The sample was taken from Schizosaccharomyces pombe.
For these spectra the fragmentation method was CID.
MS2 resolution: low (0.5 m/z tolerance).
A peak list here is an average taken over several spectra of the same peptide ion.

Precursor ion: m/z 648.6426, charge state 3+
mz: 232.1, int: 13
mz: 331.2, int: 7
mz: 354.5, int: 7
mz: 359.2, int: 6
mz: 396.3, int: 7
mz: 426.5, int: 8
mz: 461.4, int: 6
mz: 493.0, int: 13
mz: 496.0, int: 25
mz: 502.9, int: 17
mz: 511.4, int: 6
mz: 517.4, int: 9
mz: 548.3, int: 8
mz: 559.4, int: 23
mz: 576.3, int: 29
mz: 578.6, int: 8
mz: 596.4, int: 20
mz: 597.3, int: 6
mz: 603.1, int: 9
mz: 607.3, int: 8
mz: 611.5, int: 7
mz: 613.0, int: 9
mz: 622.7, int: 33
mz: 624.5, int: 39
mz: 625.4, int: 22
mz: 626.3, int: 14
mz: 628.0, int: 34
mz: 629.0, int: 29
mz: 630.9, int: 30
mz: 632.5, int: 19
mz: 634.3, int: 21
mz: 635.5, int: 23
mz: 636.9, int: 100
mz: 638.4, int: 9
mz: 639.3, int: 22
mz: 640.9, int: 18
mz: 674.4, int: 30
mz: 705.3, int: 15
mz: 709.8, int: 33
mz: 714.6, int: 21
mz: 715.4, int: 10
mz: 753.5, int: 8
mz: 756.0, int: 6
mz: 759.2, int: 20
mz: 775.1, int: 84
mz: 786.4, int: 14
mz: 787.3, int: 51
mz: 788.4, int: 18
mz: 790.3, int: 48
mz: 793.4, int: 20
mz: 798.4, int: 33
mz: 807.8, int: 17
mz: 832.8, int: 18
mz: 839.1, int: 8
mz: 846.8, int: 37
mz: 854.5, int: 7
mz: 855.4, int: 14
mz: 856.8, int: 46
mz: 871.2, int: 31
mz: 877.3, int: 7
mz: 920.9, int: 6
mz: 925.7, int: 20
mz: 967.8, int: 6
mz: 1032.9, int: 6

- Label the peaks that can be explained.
  y2 +GR at 232.1 | y5 +DLV at 559.4 | y6 +D at 674.4 | y9 2+ +QTT at 502.9 | y12 2+ +EFF at 714.6 | y14 2+ +PA at 798.4 | y15 2+ +N at 855.4 | b5 at 517.4 | b7 +EF at 793.4 | b14 2+ at 807.8 | b15 2+ +V at 856.8 | y10 2+ or b10-H2O 2+ at 576.3

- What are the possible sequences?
  SFNPAEFFQTTDDLVGR, 99%

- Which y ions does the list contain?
  y2, y5, y6, y9, y12, y14 and y15.

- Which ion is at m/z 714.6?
  m/z 714.6 = y12 2+; the last 12 residues (EFFQTTDDLVGR), charge 2+.

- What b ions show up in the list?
  b5, b7, b14 and b15.

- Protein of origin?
  Probable U3 small nucleolar RNA-associated protein 11 (utp11, Q10106), residues 148 to 164.